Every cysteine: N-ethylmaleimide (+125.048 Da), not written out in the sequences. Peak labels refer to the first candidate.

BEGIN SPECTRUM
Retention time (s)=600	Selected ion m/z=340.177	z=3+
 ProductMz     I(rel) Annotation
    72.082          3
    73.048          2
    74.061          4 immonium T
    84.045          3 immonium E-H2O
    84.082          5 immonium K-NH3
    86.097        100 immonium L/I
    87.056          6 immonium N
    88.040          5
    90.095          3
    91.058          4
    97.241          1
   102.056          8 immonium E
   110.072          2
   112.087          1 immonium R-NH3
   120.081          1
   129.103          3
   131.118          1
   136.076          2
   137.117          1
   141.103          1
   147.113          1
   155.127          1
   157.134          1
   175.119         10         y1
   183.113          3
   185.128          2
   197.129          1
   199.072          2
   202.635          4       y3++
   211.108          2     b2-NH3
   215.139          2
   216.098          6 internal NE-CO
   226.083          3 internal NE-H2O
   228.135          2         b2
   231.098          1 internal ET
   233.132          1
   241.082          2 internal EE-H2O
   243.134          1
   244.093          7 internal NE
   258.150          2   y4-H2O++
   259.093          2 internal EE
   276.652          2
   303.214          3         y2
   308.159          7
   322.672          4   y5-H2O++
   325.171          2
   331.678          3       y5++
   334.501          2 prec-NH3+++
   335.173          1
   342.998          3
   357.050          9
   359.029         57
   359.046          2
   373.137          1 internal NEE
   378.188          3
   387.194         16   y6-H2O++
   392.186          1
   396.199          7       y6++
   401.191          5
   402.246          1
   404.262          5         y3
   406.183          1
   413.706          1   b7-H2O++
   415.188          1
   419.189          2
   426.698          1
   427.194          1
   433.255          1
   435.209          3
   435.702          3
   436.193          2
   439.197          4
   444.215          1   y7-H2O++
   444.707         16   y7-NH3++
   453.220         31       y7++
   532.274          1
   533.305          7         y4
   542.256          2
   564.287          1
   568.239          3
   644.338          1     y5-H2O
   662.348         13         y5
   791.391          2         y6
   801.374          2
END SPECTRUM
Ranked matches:
  INEEETKR 0.99
Modifications: none | Formula: C41H71N13O17 | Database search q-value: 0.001

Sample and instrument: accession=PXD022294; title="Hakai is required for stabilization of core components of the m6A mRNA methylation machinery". Sample species: Drosophila melanogaster. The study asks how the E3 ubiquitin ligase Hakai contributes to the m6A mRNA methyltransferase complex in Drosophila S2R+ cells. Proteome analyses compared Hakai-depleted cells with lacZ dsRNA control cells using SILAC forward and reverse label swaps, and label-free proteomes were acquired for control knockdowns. Recorded for this sample: strain: S2R+; material: cells; silac mix: Hakai knockdown (heavy) vs lacZ control knockdown (light), forward. Proteins were subjected to digestion with trypsin. Which instrument and fragmentation? Q Exactive Plus and HCD.